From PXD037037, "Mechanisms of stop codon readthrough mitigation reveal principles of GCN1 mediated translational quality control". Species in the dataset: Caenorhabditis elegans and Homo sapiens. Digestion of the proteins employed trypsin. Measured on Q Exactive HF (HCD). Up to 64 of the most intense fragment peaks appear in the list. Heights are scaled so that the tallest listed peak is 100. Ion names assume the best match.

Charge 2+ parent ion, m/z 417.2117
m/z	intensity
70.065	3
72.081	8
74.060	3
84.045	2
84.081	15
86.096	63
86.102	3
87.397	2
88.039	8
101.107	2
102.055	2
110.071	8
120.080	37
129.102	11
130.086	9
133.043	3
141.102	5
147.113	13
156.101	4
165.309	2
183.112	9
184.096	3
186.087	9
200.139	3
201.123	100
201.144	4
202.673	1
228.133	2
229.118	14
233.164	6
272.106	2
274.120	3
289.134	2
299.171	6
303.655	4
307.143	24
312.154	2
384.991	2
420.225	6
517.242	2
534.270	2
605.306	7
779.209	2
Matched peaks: {"a(2)": 201.12, "immonium L/I": 86.10, "y(2)": 307.14, "immonium K-NH3": 84.08, "b(2)": 229.12, "y(1)": 147.11, "y(1)-H2O": 129.10, "y(1)-NH3": 130.09, "int. AN": 186.09, "a(1)": 88.04, "y(5)": 605.31, "y(3)": 420.23, "int. LAN": 299.17, "int. NI-CO": 200.14, "immonium C(cam)": 133.04, "int. IC(+57.02)": 274.12, "y(2)-H2O": 289.13, "y(4)": 534.27, "immonium K": 101.11, "int. NI": 228.13, "y(4)-NH3": 517.24}
Suggested sequence: DLANIC(+57.02)K (confidence 98%)
Elemental formula: C34H60N10O12S; Theoretical neutral mass: 832.4113 Da; Intensity explained: 73%; Backbone bonds with an ion: 5 of 6; Protein match: Complex I assembly factor TIMMDC1, mitochondrial (TIMMDC1, Q9NPL8); Residues: 73-79